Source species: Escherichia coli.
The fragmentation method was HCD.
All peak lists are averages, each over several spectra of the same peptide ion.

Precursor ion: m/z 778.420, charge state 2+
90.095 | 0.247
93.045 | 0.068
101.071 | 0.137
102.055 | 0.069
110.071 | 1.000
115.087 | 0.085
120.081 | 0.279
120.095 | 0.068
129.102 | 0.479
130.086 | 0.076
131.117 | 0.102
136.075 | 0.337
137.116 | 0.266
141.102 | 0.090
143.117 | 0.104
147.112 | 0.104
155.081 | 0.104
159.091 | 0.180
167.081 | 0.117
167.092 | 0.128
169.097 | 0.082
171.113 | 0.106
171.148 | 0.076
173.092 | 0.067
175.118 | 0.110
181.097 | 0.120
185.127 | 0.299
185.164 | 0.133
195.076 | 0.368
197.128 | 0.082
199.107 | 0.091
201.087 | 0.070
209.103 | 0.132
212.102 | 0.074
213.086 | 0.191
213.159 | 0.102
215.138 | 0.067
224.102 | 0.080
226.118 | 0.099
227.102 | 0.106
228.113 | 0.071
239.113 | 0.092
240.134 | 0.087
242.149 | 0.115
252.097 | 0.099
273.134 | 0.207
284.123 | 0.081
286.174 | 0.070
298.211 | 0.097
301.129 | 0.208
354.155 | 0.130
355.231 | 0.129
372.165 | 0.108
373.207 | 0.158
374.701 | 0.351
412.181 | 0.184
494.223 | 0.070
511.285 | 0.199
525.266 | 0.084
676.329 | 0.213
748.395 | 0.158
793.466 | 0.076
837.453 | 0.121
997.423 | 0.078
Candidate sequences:
  IQKAEEIVASNPEK (prob. 60%)
  something else (prob. 40%)
Identified fragments: 129.102: y1-H2O, 373.207: y3, 101.071: imm Q, 242.149: b2, 147.112: y1, 130.086: y1-NH3, 102.055: imm E